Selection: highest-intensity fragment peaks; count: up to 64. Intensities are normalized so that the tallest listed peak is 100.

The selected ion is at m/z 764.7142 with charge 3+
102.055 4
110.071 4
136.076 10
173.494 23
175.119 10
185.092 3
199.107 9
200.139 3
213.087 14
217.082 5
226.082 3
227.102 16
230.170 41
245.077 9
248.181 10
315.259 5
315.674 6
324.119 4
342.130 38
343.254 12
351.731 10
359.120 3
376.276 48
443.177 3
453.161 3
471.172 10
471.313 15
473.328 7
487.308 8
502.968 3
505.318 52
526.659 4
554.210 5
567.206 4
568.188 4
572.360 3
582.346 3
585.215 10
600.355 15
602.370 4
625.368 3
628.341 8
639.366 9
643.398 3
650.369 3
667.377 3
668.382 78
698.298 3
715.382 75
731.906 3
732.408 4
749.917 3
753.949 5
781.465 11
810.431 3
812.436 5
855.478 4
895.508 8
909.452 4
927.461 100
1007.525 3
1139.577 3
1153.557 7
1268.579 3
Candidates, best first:
1) [TMT6plex]-LQEDPDPEDENLYEK[TMT6plex] (very high, 99%)
Precursor mass error: -0.1 ppm; Backbone bonds with an ion: 13 of 14
Peak assignments: y1+ at 376.276, y2+ at 505.318, y3+ at 668.382, y4+ at 781.465, y5+ at 895.508, y7+ at 1139.577, b1+ at 343.254, b2+ at 471.313, b3+ at 600.355, b4+ at 715.382, b5+ at 812.436, b6+ at 927.461, b8+ at 1153.557, b9+ at 1268.579, y2-H2O+ at 487.308, y3-H2O+ at 650.369, y6-NH3+ at 1007.525, b3-H2O+ at 582.346, b6-H2O+ at 909.452, a1+ at 315.259, a3+ at 572.360, internal-DP-CO at 185.092, internal-PE-CO at 199.107, internal-DP at 213.087, internal-ED-CO at 217.082, internal-PE at 227.102, internal-ED at 245.077, internal-EDP-H2O at 324.119, internal-EDP at 342.130, internal-DEN at 359.120, internal-PEDE at 471.172, internal-PDPED at 554.210, internal-PEDEN at 585.215, internal-PEDENL at 698.298, immonium E at 102.055, immonium Y at 136.076, cleaved tag at 230.170

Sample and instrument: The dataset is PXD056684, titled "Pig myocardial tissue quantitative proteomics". Sample from Sus scrofa domesticus. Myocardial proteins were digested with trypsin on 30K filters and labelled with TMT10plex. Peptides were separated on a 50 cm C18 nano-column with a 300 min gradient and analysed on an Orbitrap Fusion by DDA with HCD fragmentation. Sample conditions: strain: Large White; material: myocardial tissue. Digestion enzyme: trypsin. How were the spectra acquired? On Orbitrap Fusion, using HCD.